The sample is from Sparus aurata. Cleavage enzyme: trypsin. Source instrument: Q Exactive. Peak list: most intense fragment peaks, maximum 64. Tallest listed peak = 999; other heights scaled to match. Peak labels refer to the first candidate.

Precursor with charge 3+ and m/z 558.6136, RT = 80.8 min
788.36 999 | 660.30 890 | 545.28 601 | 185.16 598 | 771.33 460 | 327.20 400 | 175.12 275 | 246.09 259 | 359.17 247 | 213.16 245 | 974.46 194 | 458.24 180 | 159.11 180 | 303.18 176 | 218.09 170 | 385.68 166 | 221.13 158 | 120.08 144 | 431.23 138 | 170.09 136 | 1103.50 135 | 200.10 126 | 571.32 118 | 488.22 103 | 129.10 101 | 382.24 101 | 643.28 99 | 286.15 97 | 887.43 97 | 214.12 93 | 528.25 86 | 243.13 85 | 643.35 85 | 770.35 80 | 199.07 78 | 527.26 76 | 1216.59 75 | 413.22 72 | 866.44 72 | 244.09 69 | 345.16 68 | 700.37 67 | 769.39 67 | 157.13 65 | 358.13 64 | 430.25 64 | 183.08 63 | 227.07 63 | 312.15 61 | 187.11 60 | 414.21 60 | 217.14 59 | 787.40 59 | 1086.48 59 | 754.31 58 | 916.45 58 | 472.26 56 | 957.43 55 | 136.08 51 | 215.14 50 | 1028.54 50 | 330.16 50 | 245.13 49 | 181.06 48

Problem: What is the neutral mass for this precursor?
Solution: With 1.00728 as the proton mass, (m/z − 1.00728) × 3 = 1672.819 Da.

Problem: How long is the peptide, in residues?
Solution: Number of residues: 14.

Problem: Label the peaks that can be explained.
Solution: 788.36 [y6], 660.30 [y5], 545.28 [y4], 185.16 [a2], 771.33 [y6-NH3], 327.20 [b3], 175.12 [y1], 246.09 [int. NM], 359.17 [int. NML], 213.16 [b2], 974.46 [y8], 458.24 [b4], 159.11 [int. SV-CO], 303.18 [y2], 218.09 [int. NM-CO], 385.68 [y6-H2O 2+], 431.23 [y3], 1103.50 [y9], 571.32 [b5], 488.22 [int. NMLE], 643.28 [y5-NH3], 286.15 [y2-NH3], 887.43 [y7], 214.12 [int. VN], 528.25 [y4-NH3], 243.13 [int. LE], 770.35 [y6-H2O], 527.26 [y4-H2O], 1216.59 [y10], 413.22 [y3-H2O], 244.09 [int. QD], 345.16 [int. VNM], 700.37 [b6], 769.39 [b7-H2O], 358.13 [int. QDN], 430.25 [a4], 312.15 [int. LES-H2O], 187.11 [int. SV], 414.21 [y3-NH3], 217.14 [int. ML-CO], 787.40 [b7], 1086.48 [y9-NH3], 957.43 [y8-NH3], 215.14 [int. LE-CO], 330.16 [int. LES], 245.13 [int. ML]

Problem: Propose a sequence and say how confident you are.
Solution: LVNMLESVQDNQQR
Posterior probability: 0.99

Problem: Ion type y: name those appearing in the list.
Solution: y1, y2, y3, y4, y5, y6, y7, y8, y9 and y10.